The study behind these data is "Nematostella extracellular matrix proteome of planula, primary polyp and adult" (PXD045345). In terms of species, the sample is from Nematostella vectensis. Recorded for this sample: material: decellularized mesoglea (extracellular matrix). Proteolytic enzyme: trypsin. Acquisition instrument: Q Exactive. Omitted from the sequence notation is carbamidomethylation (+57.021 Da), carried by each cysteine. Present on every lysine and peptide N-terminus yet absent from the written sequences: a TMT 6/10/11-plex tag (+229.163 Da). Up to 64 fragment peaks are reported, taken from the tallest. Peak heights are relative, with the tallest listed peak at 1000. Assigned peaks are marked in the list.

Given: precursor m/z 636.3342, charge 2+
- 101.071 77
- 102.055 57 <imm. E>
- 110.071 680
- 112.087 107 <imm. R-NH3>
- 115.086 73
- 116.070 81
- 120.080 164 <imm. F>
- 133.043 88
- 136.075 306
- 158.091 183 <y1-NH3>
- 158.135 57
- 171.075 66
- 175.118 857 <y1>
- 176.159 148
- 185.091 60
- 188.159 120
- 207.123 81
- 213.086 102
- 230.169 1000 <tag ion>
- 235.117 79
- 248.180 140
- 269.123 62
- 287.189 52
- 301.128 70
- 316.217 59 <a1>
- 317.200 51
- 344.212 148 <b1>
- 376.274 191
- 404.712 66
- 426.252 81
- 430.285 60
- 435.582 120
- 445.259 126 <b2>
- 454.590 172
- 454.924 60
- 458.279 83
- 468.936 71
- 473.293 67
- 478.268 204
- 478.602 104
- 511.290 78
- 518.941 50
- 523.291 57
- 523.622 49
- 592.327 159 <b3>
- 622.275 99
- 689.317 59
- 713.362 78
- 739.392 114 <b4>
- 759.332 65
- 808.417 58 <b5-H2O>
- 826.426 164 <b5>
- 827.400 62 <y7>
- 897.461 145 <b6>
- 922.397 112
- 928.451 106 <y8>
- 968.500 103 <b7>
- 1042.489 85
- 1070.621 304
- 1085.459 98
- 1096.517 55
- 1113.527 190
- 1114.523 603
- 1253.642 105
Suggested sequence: NTFFSAAER (confident, 99%)
Mods: only the fixed ones; Elemental formula: C54[13C]4H87N14[15N]O17; Calculated mass: 1270.6509 Da; Error: +2.3 ppm; Cleavages seen: 8 of 8; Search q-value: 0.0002; Neutral mass: 1270.654 Da